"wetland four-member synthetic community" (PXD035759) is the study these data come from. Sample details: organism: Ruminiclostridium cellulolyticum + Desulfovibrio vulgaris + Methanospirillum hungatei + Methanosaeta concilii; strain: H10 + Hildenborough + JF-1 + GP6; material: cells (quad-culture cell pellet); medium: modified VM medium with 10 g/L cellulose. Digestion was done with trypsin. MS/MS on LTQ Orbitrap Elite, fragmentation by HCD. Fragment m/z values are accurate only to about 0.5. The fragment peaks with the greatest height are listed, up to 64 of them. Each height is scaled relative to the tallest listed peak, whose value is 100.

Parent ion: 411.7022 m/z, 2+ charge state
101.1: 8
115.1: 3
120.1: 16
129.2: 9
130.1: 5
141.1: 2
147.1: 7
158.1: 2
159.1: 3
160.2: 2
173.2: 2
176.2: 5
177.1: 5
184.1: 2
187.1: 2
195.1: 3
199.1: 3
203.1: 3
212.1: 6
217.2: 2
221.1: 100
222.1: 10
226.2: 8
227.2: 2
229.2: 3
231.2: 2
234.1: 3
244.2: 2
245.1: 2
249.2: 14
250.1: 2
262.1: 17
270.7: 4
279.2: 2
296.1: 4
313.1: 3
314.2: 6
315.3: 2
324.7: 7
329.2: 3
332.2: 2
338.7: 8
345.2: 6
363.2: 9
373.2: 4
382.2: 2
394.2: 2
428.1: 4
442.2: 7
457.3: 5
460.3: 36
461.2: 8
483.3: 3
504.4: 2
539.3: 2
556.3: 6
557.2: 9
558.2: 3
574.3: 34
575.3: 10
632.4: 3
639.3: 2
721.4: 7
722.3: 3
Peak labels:
147.1 → y(1)
262.1 → y(2)
460.3 → y(4)
574.3 → y(5)
721.4 → y(6)
249.2 → b(2)
129.2 → y(1)-H2O
244.2 → y(2)-H2O
245.1 → y(2)-NH3
556.3 → y(5)-H2O
557.2 → y(5)-NH3
231.2 → b(2)-H2O
221.1 → a(2)
363.2 → b(3) or y(3)
120.1 → imm F
461.2 → y(4) 13C
558.2 → y(5)-NH3 13C
575.3 → y(5) 13C
722.3 → y(6) 13C
Interpretation: TFNPTDK
Probability correct: 99%
Molecular formula: C36H55N9O13
Monoisotopic mass: 821.3919 Da
Mass error: -2.5 ppm
Source protein: Elongation factor P (efp, B8I3C7)
Residues: 53-59
Organism: Ruminiclostridium cellulolyticum
Order taken from the database: P4-T5